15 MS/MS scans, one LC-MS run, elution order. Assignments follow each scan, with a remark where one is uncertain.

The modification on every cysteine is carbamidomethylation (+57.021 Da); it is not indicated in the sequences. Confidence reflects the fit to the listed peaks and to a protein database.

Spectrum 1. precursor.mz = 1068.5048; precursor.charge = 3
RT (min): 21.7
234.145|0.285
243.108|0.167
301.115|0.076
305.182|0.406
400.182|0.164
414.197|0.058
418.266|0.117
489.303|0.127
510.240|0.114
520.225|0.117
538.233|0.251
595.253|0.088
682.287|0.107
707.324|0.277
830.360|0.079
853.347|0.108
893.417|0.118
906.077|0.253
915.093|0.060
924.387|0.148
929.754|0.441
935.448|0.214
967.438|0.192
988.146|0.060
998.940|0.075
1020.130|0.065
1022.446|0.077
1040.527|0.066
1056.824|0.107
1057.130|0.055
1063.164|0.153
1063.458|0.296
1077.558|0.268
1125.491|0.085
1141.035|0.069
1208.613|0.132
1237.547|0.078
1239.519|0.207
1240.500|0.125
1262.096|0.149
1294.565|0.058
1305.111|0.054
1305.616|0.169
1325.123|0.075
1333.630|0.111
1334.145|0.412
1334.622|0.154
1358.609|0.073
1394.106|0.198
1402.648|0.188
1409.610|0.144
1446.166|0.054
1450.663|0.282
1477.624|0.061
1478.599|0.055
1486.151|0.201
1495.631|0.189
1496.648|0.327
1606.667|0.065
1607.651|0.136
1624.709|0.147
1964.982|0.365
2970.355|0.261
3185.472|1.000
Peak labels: 234.145 is y2 | 305.182 is y3 | 418.266 is y4 | 489.303 is y5 | 1208.613 is y11 | 1964.982 is y18 | 1305.111 is y25^2+ | 1333.630 is y26^2+ | 243.108 is b3 | 538.233 is b6 | 595.253 is b7 | 682.287 is b8 | 853.347 is b10 | 924.387 is b11 | 1239.519 is b14 | 2970.355 is b30 | 1325.123 is y26-17^2+ | 520.225 is b6-18 | 510.240 is a6
Candidates:
1) GGQASHGSGNASNNPGNFANRPHEEVQAIASK 0.90
Matched intensity: 30%

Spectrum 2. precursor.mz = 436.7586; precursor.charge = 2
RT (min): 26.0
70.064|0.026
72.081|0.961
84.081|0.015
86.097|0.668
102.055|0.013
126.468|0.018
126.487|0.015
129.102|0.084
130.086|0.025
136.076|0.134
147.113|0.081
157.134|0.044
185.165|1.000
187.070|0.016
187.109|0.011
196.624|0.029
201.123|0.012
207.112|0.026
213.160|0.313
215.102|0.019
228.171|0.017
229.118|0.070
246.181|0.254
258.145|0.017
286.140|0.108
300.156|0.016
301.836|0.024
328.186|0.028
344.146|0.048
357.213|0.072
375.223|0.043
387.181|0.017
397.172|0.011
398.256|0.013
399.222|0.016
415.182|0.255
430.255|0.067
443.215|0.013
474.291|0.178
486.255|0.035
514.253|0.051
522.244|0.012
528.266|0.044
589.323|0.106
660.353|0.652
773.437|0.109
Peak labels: 147.113 is y1 | 246.181 is y2 | 375.223 is y3 | 474.291 is y4 | 589.323 is y5 | 660.353 is y6 | 773.437 is y7 | 213.160 is b2 | 399.222 is b4 | 129.102 is y1-18 | 130.086 is y1-17 | 228.171 is y2-18 | 357.213 is y3-18 | 185.165 is a2 | 187.070 is int. AD | 187.109 is int. DV-28 | 201.123 is int. VE-28 | 215.102 is int. DV | 229.118 is int. VE | 286.140 is int. ADV | 300.156 is int. LAD | 328.186 is int. VEV | 344.146 is int. DVE | 415.182 is int. ADVE | 443.215 is int. DVEV | 72.081 is imm V | 84.081 is imm K-17 | 86.097 is imm L/I | 102.055 is imm E
Candidates:
1) VLADVEVK 0.99
Matched intensity: 90%

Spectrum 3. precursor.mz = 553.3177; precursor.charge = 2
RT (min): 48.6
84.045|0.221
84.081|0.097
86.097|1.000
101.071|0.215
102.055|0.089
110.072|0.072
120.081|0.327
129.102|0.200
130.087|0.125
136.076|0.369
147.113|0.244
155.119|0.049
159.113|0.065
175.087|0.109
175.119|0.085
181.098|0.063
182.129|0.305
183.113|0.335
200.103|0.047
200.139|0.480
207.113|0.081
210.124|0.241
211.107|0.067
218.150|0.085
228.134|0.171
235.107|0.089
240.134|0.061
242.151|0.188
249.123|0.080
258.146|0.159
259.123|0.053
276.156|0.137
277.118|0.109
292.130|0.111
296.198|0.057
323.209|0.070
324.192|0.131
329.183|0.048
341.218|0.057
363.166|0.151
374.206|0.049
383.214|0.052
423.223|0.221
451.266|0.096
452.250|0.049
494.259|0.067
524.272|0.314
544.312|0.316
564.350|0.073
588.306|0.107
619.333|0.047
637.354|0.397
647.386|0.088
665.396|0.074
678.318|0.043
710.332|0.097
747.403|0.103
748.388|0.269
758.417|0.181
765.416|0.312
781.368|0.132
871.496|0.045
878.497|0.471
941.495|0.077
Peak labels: 147.113 is y1 | 276.156 is y2 | 423.223 is y3 | 524.272 is y4 | 637.354 is y5 | 765.416 is y6 | 383.214 is y6^2+ | 878.497 is y7 | 228.134 is b2 | 341.218 is b3 | 129.102 is y1-18 | 130.087 is y1-17 | 258.146 is y2-18 | 747.403 is y6-18 | 748.388 is y6-17 | 374.206 is y6-18^2+ | 210.124 is b2-18 | 211.107 is b2-17 | 323.209 is b3-18 | 324.192 is b3-17 | 451.266 is b4-18 | 452.250 is b4-17 | 564.350 is b5-18 | 665.396 is b6-18 | 101.071 is a1 | 200.139 is a2 | 544.312 is precursor-18^2+ | 242.151 is int. IQ | 249.123 is int. TF | 277.118 is int. FE | 84.045 is imm E-18 | 84.081 is imm K-17 | 86.097 is imm L/I | 102.055 is imm E | 120.081 is imm F
Candidates:
1) QVIQLTFEK 0.99
Matched intensity: 70%

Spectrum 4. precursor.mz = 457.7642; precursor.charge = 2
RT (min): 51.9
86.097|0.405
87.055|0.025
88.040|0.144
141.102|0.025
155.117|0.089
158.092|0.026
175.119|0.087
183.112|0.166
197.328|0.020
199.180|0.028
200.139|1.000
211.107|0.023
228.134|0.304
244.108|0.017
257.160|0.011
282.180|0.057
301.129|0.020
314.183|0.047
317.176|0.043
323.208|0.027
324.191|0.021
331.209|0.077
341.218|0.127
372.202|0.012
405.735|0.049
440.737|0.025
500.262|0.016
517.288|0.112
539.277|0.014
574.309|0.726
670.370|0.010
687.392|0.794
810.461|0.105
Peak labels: 175.119 is y1 | 331.209 is y3 | 517.288 is y4 | 574.309 is y5 | 687.392 is y6 | 228.134 is b2 | 341.218 is b3 | 158.092 is y1-17 | 257.160 is y2-17 | 314.183 is y3-17 | 500.262 is y4-17 | 670.370 is y6-17 | 211.107 is b2-17 | 323.208 is b3-18 | 324.191 is b3-17 | 87.055 is a1 | 200.139 is a2 | 244.108 is int. GW | 301.129 is int. GWG | 86.097 is imm L/I
Candidates:
1) NLLGWGVR 0.99
Matched intensity: 83%

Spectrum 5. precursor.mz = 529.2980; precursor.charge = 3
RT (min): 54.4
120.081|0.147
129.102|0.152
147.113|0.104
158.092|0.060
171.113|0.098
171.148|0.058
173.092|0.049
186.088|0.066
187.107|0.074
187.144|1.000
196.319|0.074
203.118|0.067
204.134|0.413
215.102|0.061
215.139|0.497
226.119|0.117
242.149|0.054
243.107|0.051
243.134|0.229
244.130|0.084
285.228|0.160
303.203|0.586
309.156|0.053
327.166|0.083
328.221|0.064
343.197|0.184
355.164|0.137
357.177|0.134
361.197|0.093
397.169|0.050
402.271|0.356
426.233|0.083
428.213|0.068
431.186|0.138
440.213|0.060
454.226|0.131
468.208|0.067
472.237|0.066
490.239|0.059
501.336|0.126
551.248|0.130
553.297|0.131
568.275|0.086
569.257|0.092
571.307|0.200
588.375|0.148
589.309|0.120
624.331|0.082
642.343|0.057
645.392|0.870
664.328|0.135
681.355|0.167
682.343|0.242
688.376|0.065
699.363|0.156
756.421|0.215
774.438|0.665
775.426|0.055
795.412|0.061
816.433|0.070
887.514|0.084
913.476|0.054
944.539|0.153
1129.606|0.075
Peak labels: 147.113 is y1 | 204.134 is y2 | 303.203 is y3 | 402.271 is y4 | 501.336 is y5 | 588.375 is y6 | 645.392 is y7 | 774.438 is y8 | 887.514 is y9 | 944.539 is y10 | 1129.606 is y12 | 215.139 is b2 | 328.221 is b3 | 571.307 is b5 | 642.343 is b6 | 699.363 is b7 | 129.102 is y1-18 | 187.107 is y2-17 | 756.421 is y8-18 | 553.297 is b5-18 | 624.331 is b6-18 | 681.355 is b7-18 | 682.343 is b7-17 | 795.412 is b8-17 | 187.144 is a2 | 158.092 is int. NA-28 | 171.113 is int. GL | 186.088 is int. NA | 226.119 is int. GSV-18 | 242.149 is int. AGL | 243.107 is int. NAG | 243.134 is int. IE | 244.130 is int. GSV | 343.197 is int. GSVV | 357.177 is int. IEN | 428.213 is int. IENA
Candidates:
1) TIIENAGLEGSVVVGK 0.99
Matched intensity: 76%
Likely interfering peptide: ATITAESPGAVVEWR, charge 3, m/z 529.61; its peaks: 173.092 is b2 | 361.197 is y2 | 490.239 is y3 | 589.309 is y4 | 688.376 is y5 | 816.433 is y7

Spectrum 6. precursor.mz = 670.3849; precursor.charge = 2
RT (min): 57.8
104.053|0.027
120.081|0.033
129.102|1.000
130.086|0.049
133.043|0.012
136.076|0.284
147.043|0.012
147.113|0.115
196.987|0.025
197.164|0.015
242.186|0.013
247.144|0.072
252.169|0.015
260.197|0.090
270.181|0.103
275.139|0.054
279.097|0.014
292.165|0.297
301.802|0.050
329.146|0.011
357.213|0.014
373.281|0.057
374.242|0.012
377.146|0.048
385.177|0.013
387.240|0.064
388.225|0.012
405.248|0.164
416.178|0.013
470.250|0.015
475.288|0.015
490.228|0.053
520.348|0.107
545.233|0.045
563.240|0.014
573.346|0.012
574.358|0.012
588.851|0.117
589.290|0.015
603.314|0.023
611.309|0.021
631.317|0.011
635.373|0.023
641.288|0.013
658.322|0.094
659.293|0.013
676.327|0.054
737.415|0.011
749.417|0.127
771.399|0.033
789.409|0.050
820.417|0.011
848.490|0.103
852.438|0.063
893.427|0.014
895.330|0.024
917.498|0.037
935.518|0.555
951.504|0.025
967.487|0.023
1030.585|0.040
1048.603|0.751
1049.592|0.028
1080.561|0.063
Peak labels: 147.113 is y1 | 260.197 is y2 | 373.281 is y3 | 520.348 is y4 | 635.373 is y5 | 749.417 is y6 | 848.490 is y7 | 935.518 is y8 | 1048.603 is y9 | 588.851 is y10^2+ | 292.165 is b2 | 405.248 is b3 | 820.417 is b7 | 967.487 is b8 | 1080.561 is b9 | 129.102 is y1-18 | 130.086 is y1-17 | 242.186 is y2-18 | 917.498 is y8-18 | 1030.585 is y9-18 | 275.139 is b2-17 | 387.240 is b3-18 | 388.225 is b3-17 | 329.146 is int. VND | 374.242 is int. FLI | 377.146 is int. NDF | 416.178 is int. SVND | 490.228 is int. NDFL | 120.081 is imm F | 136.076 is imm Y
Candidates:
1) YKLSVNDFLIK 0.99
Matched intensity: 82%
Likely interfering peptide: TACSTENMYVDYVNITK, charge 3, m/z 670.30; its peaks: 475.288 is y4 | 574.358 is y5 | 737.415 is y6 | 895.330 is b8

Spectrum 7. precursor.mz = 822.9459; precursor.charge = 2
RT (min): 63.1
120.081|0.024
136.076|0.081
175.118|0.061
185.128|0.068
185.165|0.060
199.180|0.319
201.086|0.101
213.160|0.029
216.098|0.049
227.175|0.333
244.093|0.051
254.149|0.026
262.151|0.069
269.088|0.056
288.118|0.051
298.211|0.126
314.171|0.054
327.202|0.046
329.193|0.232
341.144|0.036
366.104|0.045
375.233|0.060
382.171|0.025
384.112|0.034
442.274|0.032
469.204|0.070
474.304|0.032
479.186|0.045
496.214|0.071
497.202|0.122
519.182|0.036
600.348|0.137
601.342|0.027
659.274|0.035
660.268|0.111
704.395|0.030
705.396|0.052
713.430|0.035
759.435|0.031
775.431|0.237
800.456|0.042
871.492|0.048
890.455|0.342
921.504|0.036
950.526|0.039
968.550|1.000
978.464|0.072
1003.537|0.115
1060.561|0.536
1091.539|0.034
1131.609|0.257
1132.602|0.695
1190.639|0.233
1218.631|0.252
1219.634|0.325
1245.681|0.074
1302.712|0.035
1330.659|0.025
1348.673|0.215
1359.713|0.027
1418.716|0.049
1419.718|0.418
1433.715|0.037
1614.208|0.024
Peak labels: 175.118 is y1 | 262.151 is y2 | 375.233 is y3 | 474.304 is y4 | 704.395 is y6 | 775.431 is y7 | 890.455 is y8 | 1003.537 is y9 | 1060.561 is y10 | 1131.609 is y11 | 1218.631 is y12 | 1418.716 is y14 | 227.175 is b2 | 298.211 is b3 | 1330.659 is y13-17 | 199.180 is a2 | 216.098 is int. SAG | 288.118 is int. AES | 314.171 is int. LAE | 1219.634 is y12 13C
Candidates:
1) ILAESAGLDATEVLSR 0.99
Matched intensity: 41%
Likely interfering peptide: DGNGGLYPASIGTLPGR, charge 2, m/z 822.92; its peaks: 329.193 is y3 | 442.274 is y4 | 600.348 is y6 | 713.430 is y7 | 800.456 is y8 | 871.492 is y9 | 968.550 is y10

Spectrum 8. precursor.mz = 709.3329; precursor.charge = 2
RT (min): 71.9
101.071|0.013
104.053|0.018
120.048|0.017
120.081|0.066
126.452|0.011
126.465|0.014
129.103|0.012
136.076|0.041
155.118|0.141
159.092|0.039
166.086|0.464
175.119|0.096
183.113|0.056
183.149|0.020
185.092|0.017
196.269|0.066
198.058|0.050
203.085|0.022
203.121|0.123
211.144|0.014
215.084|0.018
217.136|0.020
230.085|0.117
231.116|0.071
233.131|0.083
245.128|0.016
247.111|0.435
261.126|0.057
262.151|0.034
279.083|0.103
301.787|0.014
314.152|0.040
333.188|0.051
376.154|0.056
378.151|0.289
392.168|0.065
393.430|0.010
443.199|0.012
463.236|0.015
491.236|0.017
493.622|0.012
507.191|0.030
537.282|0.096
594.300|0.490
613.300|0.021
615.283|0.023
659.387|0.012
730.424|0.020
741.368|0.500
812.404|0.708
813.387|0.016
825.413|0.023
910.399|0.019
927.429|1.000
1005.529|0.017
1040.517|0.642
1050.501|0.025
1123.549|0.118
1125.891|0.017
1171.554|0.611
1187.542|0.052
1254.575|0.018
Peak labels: 175.119 is y1 | 262.151 is y2 | 333.188 is y3 | 537.282 is y5 | 594.300 is y6 | 741.368 is y7 | 812.404 is y8 | 927.429 is y9 | 1040.517 is y10 | 1171.554 is y11 | 247.111 is b2 | 378.151 is b3 | 491.236 is b4 | 910.399 is y9-17 | 183.113 is b2-64 | 314.152 is b3-64 | 613.300 is b6-64 | 279.083 is int. M[+15.9949]M | 392.168 is int. M[+15.9949]ML | 507.191 is int. M[+15.9949]MLD | 104.053 is imm M | 120.081 is imm F
Candidates:
1) VM[+15.9949]MLDAFGGFASR 0.99
Matched intensity: 74%

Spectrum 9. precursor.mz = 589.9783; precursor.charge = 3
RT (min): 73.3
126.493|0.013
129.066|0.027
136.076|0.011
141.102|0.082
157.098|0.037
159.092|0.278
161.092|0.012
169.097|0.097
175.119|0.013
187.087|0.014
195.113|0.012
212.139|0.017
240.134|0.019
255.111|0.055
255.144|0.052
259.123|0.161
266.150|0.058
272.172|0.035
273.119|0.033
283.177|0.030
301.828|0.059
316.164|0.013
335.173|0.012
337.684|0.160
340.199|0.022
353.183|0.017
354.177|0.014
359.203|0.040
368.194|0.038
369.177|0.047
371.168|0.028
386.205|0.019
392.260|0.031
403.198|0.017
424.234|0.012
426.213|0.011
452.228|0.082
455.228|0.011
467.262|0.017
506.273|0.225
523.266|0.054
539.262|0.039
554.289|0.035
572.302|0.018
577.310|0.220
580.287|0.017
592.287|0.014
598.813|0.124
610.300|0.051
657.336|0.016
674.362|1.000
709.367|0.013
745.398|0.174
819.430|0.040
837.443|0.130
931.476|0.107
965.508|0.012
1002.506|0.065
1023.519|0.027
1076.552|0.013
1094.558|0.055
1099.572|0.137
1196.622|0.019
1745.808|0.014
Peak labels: 175.119 is y1 | 272.172 is y2 | 359.203 is y3 | 506.273 is y4 | 577.310 is y5 | 674.362 is y6 | 337.684 is y6^2+ | 745.398 is y7 | 931.476 is y8 | 1002.506 is y9 | 1099.572 is y10 | 1196.622 is y11 | 598.813 is y11^2+ | 129.066 is b2 | 273.119 is b4 | 386.205 is b5 | 572.302 is b7 | 837.443 is b10 | 1023.519 is b11 | 1094.558 is b12 | 255.144 is y2-17 | 657.336 is y6-17 | 255.111 is b4-18 | 368.194 is b5-18 | 467.262 is b6-18 | 554.289 is b7-18 | 819.430 is b10-18 | 1076.552 is b12-18 | 141.102 is int. PA-28 | 169.097 is int. PA | 195.113 is int. PP | 240.134 is int. APA | 266.150 is int. PPA | 316.164 is int. PAF | 353.183 is int. SPPA | 403.198 is int. PAFS | 426.213 is int. PAWA | 452.228 is int. PPAW | 523.266 is int. PPAWA | 159.092 is imm W
Candidates:
1) GAGSIVSPPAWAPAFSPR 0.99
Matched intensity: 84%

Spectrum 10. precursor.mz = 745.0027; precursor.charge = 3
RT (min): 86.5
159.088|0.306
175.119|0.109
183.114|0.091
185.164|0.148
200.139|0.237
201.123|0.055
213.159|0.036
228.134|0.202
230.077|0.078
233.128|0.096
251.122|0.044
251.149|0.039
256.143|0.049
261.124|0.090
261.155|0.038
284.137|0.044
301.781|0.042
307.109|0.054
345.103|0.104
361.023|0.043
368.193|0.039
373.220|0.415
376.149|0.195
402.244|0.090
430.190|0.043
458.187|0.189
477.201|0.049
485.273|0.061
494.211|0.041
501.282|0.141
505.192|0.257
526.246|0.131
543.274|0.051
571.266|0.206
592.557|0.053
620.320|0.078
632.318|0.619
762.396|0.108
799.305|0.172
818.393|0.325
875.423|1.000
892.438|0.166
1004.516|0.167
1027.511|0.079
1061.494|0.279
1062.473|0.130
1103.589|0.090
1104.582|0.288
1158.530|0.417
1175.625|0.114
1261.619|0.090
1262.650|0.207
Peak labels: 175.119 is y1 | 373.220 is y3 | 501.282 is y4 | 632.318 is y5 | 818.393 is y6 | 875.423 is y7 | 1061.494 is y8 | 1158.530 is y9 | 458.187 is b4 | 571.266 is b5 | 201.123 is a2 | 430.190 is a4 | 543.274 is a5 | 200.139 is int. NL-28 | 228.134 is int. NL | 230.077 is int. DN | 233.128 is int. PY-28 | 256.143 is int. PW-28 | 261.124 is int. PY | 284.137 is int. PW | 345.103 is int. DDN | 376.149 is int. PYD | 505.192 is int. PYDE
Candidates:
1) LDDNLPYDEPWGWMQPTR 0.99
Matched intensity: 63%

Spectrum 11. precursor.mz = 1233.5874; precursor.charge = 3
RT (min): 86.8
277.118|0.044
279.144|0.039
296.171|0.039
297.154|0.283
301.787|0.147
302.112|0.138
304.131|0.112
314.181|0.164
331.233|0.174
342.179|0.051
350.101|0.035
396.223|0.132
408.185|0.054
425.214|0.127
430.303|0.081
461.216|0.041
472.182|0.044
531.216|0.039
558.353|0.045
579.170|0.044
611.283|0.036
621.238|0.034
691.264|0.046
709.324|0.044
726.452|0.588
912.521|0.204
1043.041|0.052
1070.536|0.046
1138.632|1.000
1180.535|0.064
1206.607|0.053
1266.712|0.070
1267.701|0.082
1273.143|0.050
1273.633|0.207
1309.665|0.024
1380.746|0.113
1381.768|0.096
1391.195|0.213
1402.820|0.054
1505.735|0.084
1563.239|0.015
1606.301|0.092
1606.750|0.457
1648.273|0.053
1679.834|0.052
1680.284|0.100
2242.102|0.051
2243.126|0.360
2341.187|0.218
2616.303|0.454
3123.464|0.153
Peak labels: 331.233 is y3 | 430.303 is y4 | 558.353 is y5 | 726.452 is y7 | 912.521 is y8 | 1138.632 is y10 | 1266.712 is y11 | 1380.746 is y12 | 2242.102 is y20 | 2341.187 is y21 | 1273.143 is y23^2+ | 2616.303 is y24 | 3123.464 is y28 | 342.179 is b4 | 691.264 is b7 | 472.182 is b5-17 | 314.181 is a4 | 277.118 is int. FE | 297.154 is int. PAQ | 304.131 is int. GVM[+15.9949] | 396.223 is int. PAQV | 709.324 is int. PEWPAQ
Candidates:
1) GQGVM[+15.9949]SDNDYAGFVSAFEEGQLNKPEWPAQVIAK 0.90
Matched intensity: 59%

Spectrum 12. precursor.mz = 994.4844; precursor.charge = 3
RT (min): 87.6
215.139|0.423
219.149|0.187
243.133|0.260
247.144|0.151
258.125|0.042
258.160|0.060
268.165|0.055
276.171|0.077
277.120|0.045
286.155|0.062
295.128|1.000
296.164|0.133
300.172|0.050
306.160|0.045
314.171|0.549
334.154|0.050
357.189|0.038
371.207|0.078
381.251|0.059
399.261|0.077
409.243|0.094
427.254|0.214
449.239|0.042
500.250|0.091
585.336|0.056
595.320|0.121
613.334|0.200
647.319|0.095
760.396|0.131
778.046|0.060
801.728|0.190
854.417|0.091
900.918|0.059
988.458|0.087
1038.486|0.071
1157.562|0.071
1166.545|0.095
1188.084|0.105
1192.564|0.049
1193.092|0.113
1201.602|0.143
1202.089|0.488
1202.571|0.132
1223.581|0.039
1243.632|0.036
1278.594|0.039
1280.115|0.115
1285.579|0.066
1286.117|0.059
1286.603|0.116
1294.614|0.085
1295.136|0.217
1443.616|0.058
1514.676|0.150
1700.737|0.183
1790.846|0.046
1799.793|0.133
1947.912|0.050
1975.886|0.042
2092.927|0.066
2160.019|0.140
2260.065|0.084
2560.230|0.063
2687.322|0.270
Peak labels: 295.128 is y2 | 243.133 is b2 | 314.171 is b3 | 427.254 is b4 | 613.334 is b5 | 760.396 is b6 | 1243.632 is b10 | 2260.065 is b18 | 1294.614 is b21^2+ | 2687.322 is b22 | 277.120 is y2-18 | 296.164 is b3-18 | 409.243 is b4-18 | 595.320 is b5-18 | 1157.562 is b19-17^2+ | 1286.117 is b21-17^2+ | 215.139 is a2 | 399.261 is a4 | 585.336 is a5 | 219.149 is int. VF-28 | 247.144 is int. VF | 258.125 is int. AW | 258.160 is int. WV-28 | 276.171 is int. FK | 286.155 is int. WV | 300.172 is int. LW | 306.160 is int. WF-28 | 334.154 is int. WF | 357.189 is int. AWV | 371.207 is int. ALW
Candidates:
1) EIALWFKPEELNQWNHHSAAWVFE 0.90
Matched intensity: 57%

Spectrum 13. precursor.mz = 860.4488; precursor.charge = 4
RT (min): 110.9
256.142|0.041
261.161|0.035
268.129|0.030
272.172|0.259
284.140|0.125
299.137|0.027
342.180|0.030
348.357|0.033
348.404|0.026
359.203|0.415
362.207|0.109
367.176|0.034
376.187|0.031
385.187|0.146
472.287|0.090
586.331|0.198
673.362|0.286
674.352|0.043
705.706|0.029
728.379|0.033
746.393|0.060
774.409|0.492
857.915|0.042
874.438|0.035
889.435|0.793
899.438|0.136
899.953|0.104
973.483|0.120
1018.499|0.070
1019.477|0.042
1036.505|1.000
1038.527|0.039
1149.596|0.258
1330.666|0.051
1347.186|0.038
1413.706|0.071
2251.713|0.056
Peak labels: 272.172 is y2 | 359.203 is y3 | 472.287 is y4 | 586.331 is y5 | 673.362 is y6 | 774.409 is y7 | 889.435 is y8 | 1036.505 is y9 | 1149.596 is y10 | 1347.186 is y25^2+ | 362.207 is b3 | 746.393 is b6 | 1038.527 is b19^2+ | 342.180 is y3-17 | 1018.499 is y9-18 | 1019.477 is y9-17 | 728.379 is b6-18 | 973.483 is b18-17^2+ | 256.142 is int. PW-28 | 261.161 is int. IF | 284.140 is int. PW | 299.137 is int. PSN | 367.176 is int. PWT-18 | 376.187 is int. LFD | 385.187 is int. PWT
Candidates:
1) TIFPWTPSNLQGPEHASVLTLLFDTSNISPR 0.90
Matched intensity: 88%

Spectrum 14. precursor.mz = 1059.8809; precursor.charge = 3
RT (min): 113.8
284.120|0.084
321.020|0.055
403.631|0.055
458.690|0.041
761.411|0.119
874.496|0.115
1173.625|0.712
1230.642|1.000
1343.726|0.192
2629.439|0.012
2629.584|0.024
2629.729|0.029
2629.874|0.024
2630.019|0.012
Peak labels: 761.411 is y7 | 874.496 is y8 | 1173.625 is y11 | 1230.642 is y12 | 1343.726 is y13 | 284.120 is int. PGE
Candidates:
1) LVAGGEM[+15.9949]GTSTFTGPGELLLGPAMLGDITSLR 0.60

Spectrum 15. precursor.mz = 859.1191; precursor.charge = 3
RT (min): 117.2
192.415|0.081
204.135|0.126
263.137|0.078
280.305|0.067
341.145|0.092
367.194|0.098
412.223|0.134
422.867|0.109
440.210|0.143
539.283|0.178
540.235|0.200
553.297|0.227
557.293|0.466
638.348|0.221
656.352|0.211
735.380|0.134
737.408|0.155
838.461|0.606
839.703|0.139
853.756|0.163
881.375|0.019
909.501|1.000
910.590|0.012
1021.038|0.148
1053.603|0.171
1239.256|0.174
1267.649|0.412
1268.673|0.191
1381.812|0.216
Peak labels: 204.135 is y2 | 367.194 is y3 | 553.297 is y5 | 737.408 is y7 | 838.461 is y8 | 909.501 is y9 | 1267.649 is y13 | 557.293 is b6 | 656.352 is b7 | 341.145 is b4-18 | 440.210 is b5-18 | 539.283 is b6-18 | 638.348 is b7-18 | 263.137 is int. VY | 540.235 is int. PGNVGD
Candidates:
1) EGTAVVVPGNVGDIGGMIATALSVYGK 0.90
Matched intensity: 71%

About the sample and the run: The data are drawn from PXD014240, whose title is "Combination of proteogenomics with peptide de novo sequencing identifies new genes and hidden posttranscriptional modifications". The sample analysed here came from Sordaria macrospora. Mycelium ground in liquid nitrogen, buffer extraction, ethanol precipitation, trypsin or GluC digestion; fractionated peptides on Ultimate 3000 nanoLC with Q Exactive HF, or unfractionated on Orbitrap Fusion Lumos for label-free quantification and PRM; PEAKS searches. Sample details: strain: R19027 (wild type); genotype: wild type; genome: PRJNA391581; material: mycelium; time: 7 days; medium: BMM liquid medium; method: trypsin digestion, pH 8. Proteolysis was carried out with trypsin.